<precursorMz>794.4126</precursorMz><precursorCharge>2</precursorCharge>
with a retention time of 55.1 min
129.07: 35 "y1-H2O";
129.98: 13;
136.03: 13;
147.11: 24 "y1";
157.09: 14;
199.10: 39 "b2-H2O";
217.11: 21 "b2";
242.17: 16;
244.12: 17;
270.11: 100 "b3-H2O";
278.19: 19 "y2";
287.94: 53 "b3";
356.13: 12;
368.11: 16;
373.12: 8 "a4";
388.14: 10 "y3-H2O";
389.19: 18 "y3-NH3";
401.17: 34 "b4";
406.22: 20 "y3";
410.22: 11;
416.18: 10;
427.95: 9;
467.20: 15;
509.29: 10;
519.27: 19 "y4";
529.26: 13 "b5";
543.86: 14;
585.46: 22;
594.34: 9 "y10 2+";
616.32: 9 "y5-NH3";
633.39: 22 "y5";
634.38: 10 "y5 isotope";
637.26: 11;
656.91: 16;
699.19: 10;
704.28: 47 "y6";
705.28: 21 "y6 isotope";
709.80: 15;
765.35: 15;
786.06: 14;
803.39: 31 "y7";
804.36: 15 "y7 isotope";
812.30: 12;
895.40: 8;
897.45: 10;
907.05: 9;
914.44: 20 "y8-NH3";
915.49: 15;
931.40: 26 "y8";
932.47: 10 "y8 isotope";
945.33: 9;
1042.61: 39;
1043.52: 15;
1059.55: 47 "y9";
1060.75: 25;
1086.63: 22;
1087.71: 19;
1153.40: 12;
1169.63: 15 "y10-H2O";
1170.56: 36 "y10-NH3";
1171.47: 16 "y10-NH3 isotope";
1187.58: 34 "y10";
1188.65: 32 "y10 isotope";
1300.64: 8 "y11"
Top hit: DTAIQQQVANLQMK
Posterior probability: 99%
Modified residues: none
Chemical formula: C66H114N20O23S
Precursor mass error: +1.3 ppm
Cleavages seen: 12 of 13
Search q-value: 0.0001

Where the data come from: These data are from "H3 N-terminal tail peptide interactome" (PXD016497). The biological source of the sample is Xenopus laevis. Sample conditions: material: egg extract; extract: biotinylated H3.3 N-terminal tail peptide pull-down, streptavidin beads. The digesting enzyme was trypsin. Which instrument and fragmentation? Orbitrap Fusion and HCD. Expect fragment mass errors of up to 0.5 m/z.